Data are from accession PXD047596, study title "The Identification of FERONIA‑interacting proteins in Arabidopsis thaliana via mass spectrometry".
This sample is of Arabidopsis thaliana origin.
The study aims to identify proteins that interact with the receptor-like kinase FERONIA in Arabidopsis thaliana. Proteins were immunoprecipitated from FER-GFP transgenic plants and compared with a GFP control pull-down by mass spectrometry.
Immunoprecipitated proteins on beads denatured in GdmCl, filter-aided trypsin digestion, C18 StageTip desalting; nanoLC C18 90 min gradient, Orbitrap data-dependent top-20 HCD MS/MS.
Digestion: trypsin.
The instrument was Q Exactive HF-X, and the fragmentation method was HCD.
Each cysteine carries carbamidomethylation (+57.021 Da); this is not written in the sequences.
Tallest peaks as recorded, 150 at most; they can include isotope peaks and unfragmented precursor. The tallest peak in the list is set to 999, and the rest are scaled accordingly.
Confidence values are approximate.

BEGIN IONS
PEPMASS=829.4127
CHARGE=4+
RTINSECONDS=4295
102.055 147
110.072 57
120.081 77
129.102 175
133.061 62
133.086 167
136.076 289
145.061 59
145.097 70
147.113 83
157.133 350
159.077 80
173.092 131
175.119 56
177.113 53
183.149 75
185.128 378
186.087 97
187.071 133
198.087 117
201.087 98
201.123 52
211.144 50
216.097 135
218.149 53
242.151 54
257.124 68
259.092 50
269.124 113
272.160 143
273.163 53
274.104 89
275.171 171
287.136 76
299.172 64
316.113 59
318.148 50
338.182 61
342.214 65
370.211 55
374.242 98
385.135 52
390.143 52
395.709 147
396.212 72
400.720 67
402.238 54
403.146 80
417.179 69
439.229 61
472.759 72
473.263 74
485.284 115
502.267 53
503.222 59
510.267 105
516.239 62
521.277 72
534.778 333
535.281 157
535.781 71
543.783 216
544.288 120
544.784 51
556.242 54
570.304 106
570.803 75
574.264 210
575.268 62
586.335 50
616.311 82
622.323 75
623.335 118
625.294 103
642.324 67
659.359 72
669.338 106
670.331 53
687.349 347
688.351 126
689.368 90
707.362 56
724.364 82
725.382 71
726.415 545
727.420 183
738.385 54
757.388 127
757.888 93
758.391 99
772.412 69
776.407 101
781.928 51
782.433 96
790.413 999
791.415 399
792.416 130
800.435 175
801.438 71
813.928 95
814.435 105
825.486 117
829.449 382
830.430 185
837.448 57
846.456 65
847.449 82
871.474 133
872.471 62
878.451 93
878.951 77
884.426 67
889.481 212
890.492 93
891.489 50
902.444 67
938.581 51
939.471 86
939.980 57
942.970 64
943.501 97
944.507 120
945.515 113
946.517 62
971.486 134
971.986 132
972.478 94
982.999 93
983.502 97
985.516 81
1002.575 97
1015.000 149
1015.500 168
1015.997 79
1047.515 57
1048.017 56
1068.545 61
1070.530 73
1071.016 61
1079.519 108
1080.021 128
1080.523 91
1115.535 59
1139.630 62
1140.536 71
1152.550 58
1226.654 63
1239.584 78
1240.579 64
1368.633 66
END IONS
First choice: LAGGAGM[Oxidation]ILANTAESGEELTADSHLVPATM[Oxidation]VGAK [confident]
PTMs: oxidation on M7 and oxidation on M30 | Explained intensity: 64% | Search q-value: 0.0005 | Stretches of unproven order: L1-A2, G6-M7, T12-A13, T20-D22, P27-A28
Fragment annotation:
ion	m/z
y1	147.11
y2	218.15
y3	275.17
y4	374.24
y5	521.28
y6	622.32
y8	790.41
y8 2+	395.71
y9	889.48
y10	1002.58
y11	1139.63
y12	1226.65
y15 2+	757.39
y16 2+	813.93
y17 2+	878.45
y18 2+	942.97
y19 2+	971.49
y20 2+	1015.00
y21 2+	1079.52
b2	185.13
b3	242.15
b4	299.17
b5	370.21
b7	574.26
b8	687.35
b9	800.44
b10	871.47
b11	985.52
y1-H2O	129.10
y2-NH3	201.12
y7-H2O 2+	338.18
y8-CH4SO	726.42
y9-CH4SO	825.49
y16-CH4SO 2+	781.93
y17-CH4SO 2+	846.46
y20-CH4SO 2+	983.00
y21-CH4SO 2+	1047.52
y21-NH3 2+	1071.02
b7-CH4SO	510.27
b8-H2O	669.34
b12-H2O	1068.55
a2	157.13
a5	342.21
a8	659.36
internal-SG	145.06
internal-TA-CO	145.10
internal-GE-CO	159.08
internal-TA	173.09
internal-AN	186.09
internal-GE	187.07
internal-NT-H2O	198.09
internal-AE	201.09
internal-NT	216.10
internal-AGGA	257.12
internal-EE	259.09
internal-ANT-H2O	269.12
internal-ESG	274.10
internal-ANT	287.14
internal-GEE	316.11
internal-GM[Oxidation]I	318.15
internal-ESGE	403.15
internal-PATM[Oxidation]	417.18
immonium E	102.06
immonium H	110.07
y8 2+ isotope	396.21
b7 isotope	575.27
b8 isotope	688.35
y8-CH4SO isotope	727.42
y15 2+ isotope	757.89
y15 2+ 2nd isotope	758.39
y16-CH4SO 2+ isotope	782.43
y8 isotope	791.42
y8 2nd isotope	792.42
b9 isotope	801.44
y16 2+ isotope	814.44
b10 isotope	872.47
y17 2+ isotope	878.95
y9 isotope	890.49
y9 2nd isotope	891.49
y19 2+ isotope	971.99
y20-CH4SO 2+ isotope	983.50
y20 2+ isotope	1015.50
y20 2+ 2nd isotope	1016.00
y21-CH4SO 2+ isotope	1048.02
y21 2+ isotope	1080.02
y21 2+ 2nd isotope	1080.52